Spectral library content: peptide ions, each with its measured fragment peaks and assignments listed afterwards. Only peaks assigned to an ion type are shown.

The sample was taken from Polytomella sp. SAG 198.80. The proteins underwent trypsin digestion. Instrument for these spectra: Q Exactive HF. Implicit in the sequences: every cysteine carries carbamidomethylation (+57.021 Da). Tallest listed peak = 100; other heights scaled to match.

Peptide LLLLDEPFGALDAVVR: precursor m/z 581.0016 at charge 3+
120.081	16	Imm-F
175.118	7	y1
199.181	13	a2
217.133	5	internal-PF-CO
227.175	11	b2
229.118	4	internal-LD
245.129	4	internal-PF
340.259	8	b3
342.199	6	internal-LLD
373.255	13	y3
444.294	30	y4
471.243	14	internal-LLDE
559.321	64	y5
672.402	44	y6
800.457	100	y8
Confidence in the match: confident, 99%

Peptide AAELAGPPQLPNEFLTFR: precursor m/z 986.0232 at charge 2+
120.081	2	Imm-F
143.081	2	b2
175.119	2	y1
226.117	2	internal-PQ
242.150	2	internal-QL
272.124	4	b3
323.173	2	internal-PPQ
325.185	2	internal-LPN
339.202	3	internal-PQL
341.145	1	internal-PNE
380.193	2	internal-GPPQ
385.208	3	b4
423.238	2	y3
436.257	2	internal-PPQL
488.215	2	internal-PNEF
504.247	4	internal-NEFL
672.353	3	y11-H2O^2
683.383	3	y5
729.889	57	y12^2
1005.516	6	y8-H2O
1023.522	100	y8
1136.594	34	y9
1361.707	86	y11
1458.762	85	y12
1515.794	95	y13
1586.812	22	y14
Confidence in the match: confident, 99%

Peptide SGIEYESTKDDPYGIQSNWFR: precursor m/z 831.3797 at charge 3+
120.080	1	Imm-F
136.075	1	Imm-Y
175.118	2	y1
243.131	1	internal-IE
258.143	2	b3
265.117	1	internal-EY-CO
293.111	1	internal-EY
322.185	1	y2
387.185	2	b4
410.197	1	y6-H2O^2
508.259	2	y3
547.230	2	b10-NH3^2
605.284	2	y4-NH3
622.309	3	y4
679.297	2	b6
692.313	1	y5-NH3
709.335	25	y5
820.366	10	y6-NH3
837.394	44	y6
907.423	5	y15^2
950.470	11	y7
971.932	7	y16^2
977.444	3	b9-H2O
990.469	4	y8-NH3
1007.499	47	y8
1053.464	9	y17^2
1092.471	3	b10-H2O
1110.493	3	b10
1117.990	7	y18^2
1170.561	22	y9
1225.519	12	b11
1250.600	4	y10-NH3
1267.613	100	y10
1382.635	11	y11
1497.644	22	y12
Confidence in the match: confident, 99%

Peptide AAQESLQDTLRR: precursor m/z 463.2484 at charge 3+
115.087	6	a2
173.129	27	internal-SL-CO
175.119	17	y1
201.124	7	internal-SL
273.180	19	y4^2
330.694	5	y5^2
386.209	7	y6-NH3^2
394.724	20	y6^2
451.265	14	y7^2
486.266	6	y8-NH3^2
494.781	80	y8^2
528.325	6	y4-NH3
545.354	10	y4
550.297	28	y9-H2O^2
559.302	100	y9^2
614.820	96	y10-NH3^2
623.331	57	y10^2
643.355	31	y5-NH3
658.856	22	y11^2
771.414	29	y6-NH3
Confidence in the match: confident, 99%

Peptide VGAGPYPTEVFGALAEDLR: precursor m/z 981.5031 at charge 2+
288.203	4	y2
517.280	2	a6
527.263	1	b6-H2O
545.271	1	b6
603.309	1	y5
709.363	2	y13^2
716.384	2	y6
844.453	9	y8
991.521	20	y9
1090.592	14	y10
1219.629	9	y11
1320.681	8	y12
1417.727	100	y13
1580.780	11	y14
1677.842	5	y15
Confidence in the match: confident, 99%

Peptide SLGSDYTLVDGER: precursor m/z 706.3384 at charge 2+
136.076	2	Imm-Y
173.128	11	a2
175.119	3	y1
201.123	4	b2
258.143	2	b3
361.183	18	y3
442.195	1	b5-H2O
476.208	5	y4
575.279	11	y5
688.366	19	y6
789.409	38	y7
952.474	43	y8
1067.499	29	y9
1154.531	23	y10
1193.533	15	y11-H2O
1211.554	100	y11
Confidence in the match: confident, 99%